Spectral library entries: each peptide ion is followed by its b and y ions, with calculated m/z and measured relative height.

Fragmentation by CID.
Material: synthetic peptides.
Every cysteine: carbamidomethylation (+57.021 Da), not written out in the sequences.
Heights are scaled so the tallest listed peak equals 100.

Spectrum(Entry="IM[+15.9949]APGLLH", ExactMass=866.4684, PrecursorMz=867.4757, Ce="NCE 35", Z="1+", ms2=[(269.161, 2, "y2"), (332.164, 1, "b3"), (382.245, 2, "y3"), (439.266, 4, "y4"), (486.238, 4, "b5"), (536.319, 90, "y5"), (599.322, 34, "b6"), (607.356, 36, "y6"), (712.406, 100, "b7"), (754.392, 3, "y7")])

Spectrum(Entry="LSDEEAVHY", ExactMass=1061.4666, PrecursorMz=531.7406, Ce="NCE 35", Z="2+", ms2=[(182.081, 16, "y1"), (201.123, 23, "b2"), (245.126, 6, "y4++"), (316.150, 7, "b3"), (319.140, 31, "y2"), (374.169, 3, "y6++"), (418.208, 22, "y3"), (431.682, 19, "y7++"), (441.204, 33, "b8++"), (445.193, 12, "b4"), (475.199, 5, "y8++"), (489.246, 35, "y4"), (574.235, 12, "b5"), (618.288, 33, "y5"), (645.273, 6, "b6"), (744.341, 14, "b7"), (747.331, 20, "y6"), (862.358, 100, "y7"), (881.400, 15, "b8"), (949.390, 34, "y8")])

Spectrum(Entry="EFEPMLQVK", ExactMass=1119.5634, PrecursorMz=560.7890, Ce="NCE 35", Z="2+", ms2=[(246.181, 7, "y2"), (277.118, 4, "b2"), (358.212, 57, "y6++"), (374.240, 50, "y3"), (406.161, 9, "b3"), (422.733, 7, "y7++"), (487.324, 13, "y4"), (496.268, 2, "y8++"), (618.364, 4, "y5"), (715.417, 100, "y6"), (844.460, 11, "y7"), (875.397, 2, "b7"), (974.465, 2, "b8"), (991.528, 12, "y8")])

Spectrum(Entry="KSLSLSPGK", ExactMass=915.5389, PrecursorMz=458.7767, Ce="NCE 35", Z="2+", ms2=[(147.113, 8, "y1"), (204.134, 4, "y2"), (216.134, 5, "b2"), (301.187, 31, "y3"), (329.218, 5, "b3"), (351.213, 4, "y7++"), (357.213, 3, "b7++"), (385.724, 6, "b8++"), (388.219, 16, "y4"), (394.729, 3, "y8++"), (416.250, 5, "b4"), (501.303, 10, "y5"), (529.334, 10, "b5"), (588.335, 21, "y6"), (616.366, 15, "b6"), (701.419, 26, "y7"), (713.419, 2, "b7"), (770.441, 23, "b8"), (788.451, 100, "y8")])

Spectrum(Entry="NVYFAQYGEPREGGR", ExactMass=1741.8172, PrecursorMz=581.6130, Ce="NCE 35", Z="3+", ms2=[(214.119, 5, "b2"), (336.183, 2, "y6++"), (377.182, 4, "b3"), (400.704, 4, "y7++"), (429.215, 2, "y8++"), (510.746, 5, "y9++"), (524.250, 3, "b4"), (574.776, 3, "y10++"), (610.294, 7, "y11++"), (683.829, 21, "y12++"), (765.360, 100, "y13++"), (886.409, 2, "b7")])

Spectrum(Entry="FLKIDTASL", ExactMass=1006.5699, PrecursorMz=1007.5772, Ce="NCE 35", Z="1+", ms2=[(389.255, 5, "b3"), (502.339, 28, "b4"), (617.366, 29, "b5"), (619.330, 4, "y6"), (718.413, 22, "b6"), (747.425, 26, "y7"), (789.451, 100, "b7"), (860.509, 2, "y8"), (876.483, 58, "b8")])

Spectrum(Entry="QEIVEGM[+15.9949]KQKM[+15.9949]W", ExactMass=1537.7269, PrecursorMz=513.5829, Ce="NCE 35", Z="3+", ms2=[(205.097, 2, "y1"), (352.133, 5, "y2"), (470.723, 76, "y7++"), (480.228, 12, "y3"), (535.244, 93, "y8++"), (584.778, 100, "y9++"), (608.286, 2, "y4"), (641.320, 32, "y10++"), (667.826, 5, "b11++"), (705.841, 2, "y11++")])

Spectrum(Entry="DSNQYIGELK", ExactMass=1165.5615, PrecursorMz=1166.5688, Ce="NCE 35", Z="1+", ms2=[(389.239, 4, "y3"), (445.168, 5, "b4"), (446.261, 32, "y4"), (559.345, 28, "y5"), (608.231, 19, "b5"), (721.315, 13, "b6"), (722.408, 25, "y6"), (778.337, 5, "b7"), (850.467, 9, "y7"), (907.379, 31, "b8"), (964.510, 11, "y8"), (1020.463, 21, "b9"), (1051.542, 100, "y9")])

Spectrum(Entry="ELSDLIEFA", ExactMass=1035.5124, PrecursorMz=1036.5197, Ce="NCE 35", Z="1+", ms2=[(445.193, 2, "b4"), (479.250, 2, "y4"), (558.277, 13, "b5"), (592.334, 2, "y5"), (671.361, 30, "b6"), (707.361, 1, "y6"), (794.393, 2, "y7"), (800.404, 47, "b7"), (907.477, 3, "y8"), (947.472, 100, "b8")])

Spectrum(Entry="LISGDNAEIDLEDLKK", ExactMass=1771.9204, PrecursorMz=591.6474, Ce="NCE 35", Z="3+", ms2=[(227.175, 5, "b2"), (730.367, 3, "y13++"), (773.883, 100, "y14++"), (830.425, 3, "y15++")])

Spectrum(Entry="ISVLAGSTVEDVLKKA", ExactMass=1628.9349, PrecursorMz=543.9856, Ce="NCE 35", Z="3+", ms2=[(173.626, 3, "y3++"), (201.123, 10, "b2"), (300.192, 7, "b3"), (413.276, 8, "b4"), (459.329, 1, "y4"), (484.313, 8, "b5"), (501.795, 3, "y9++"), (573.822, 44, "y11++"), (609.340, 62, "y12++"), (665.882, 67, "y13++"), (706.903, 2, "b14++"), (715.417, 100, "y14++"), (729.414, 1, "b8"), (758.933, 45, "y15++"), (770.951, 4, "b15++")])